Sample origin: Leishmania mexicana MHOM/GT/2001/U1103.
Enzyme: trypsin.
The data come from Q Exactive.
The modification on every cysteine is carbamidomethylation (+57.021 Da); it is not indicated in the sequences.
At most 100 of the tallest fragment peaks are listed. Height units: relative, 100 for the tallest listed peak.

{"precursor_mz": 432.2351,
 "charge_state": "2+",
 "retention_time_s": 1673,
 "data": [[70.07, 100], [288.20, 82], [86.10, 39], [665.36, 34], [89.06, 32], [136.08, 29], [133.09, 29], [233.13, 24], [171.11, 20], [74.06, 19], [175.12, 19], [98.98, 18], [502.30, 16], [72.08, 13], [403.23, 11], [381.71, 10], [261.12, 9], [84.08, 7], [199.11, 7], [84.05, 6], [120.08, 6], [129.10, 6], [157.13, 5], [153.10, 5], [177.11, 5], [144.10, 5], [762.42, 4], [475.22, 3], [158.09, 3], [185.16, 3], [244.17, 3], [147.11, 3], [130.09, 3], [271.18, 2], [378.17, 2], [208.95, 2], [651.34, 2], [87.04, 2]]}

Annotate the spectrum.
175.12 y1; 288.20 y2; 403.23 y3; 502.30 y4; 665.36 y5; 762.42 y6; 381.71 y6^2+; 199.11 b2; 158.09 y1-17; 271.18 y2-17; 74.06 a1; 171.11 a2; 233.13 int(PY-28); 261.12 int(PY); 378.17 int(YVD); 475.22 int(PYVD); 70.07 Imm-P; 72.08 Imm-V; 86.10 Imm-L/I; 136.08 Imm-Y

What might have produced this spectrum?
TPYVDLR, 99%

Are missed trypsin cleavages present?
It has none.

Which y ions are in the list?
y1, y2, y3, y4, y5 and y6.